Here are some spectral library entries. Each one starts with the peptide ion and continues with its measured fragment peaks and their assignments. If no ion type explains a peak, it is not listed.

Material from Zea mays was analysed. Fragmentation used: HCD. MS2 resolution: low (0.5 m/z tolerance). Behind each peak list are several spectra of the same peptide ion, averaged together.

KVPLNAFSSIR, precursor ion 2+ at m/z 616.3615
210.3;3.7 = b2-18
211.2;12.5 = b2-17
228.2;7.3 = b2
325.2;8.0 = b3
375.3;2.4 = y3
462.4;6.9 = y4
463.4;1.0 = y4 iso1
503.0;46.6 = y9^2
609.4;13.3 = y5
610.4;2.7 = y5 iso1
680.5;12.6 = y6
681.5;3.5 = y6 iso1
777.5;2.6 = y7-17
794.5;46.8 = y7
795.5;12.3 = y7 iso1
907.6;15.5 = y8
908.6;5.6 = y8 iso1
986.6;2.1 = y9-18
987.6;3.1 = y9-17
988.7;1.2 = y9-17 iso1
1004.7;100.0 = y9
1005.7;31.6 = y9 iso1
1103.7;5.2 = y10
1104.8;1.9 = y10 iso1
Confidence: 99%

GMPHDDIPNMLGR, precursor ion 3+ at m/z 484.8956
158.1;22.7 = y1-17
161.1;21.6 = a2
175.1;64.6 = y1
212.2;39.0 = b4^2
215.2;19.9 = y2-17
232.2;58.7 = y2
344.3;39.0 = y6^2
345.3;74.5 = y3
476.3;82.6 = y4
477.3;16.7 = y4 iso1
479.1;26.9 = parent-18^3
590.4;100.0 = y5
591.4;30.7 = y5 iso1
635.3;29.0 = b6-18
653.4;41.4 = b6
687.5;88.4 = y6
688.5;19.6 = y6 iso1
766.4;49.3 = b7
767.5;19.4 = b7 iso1
Confidence: 99%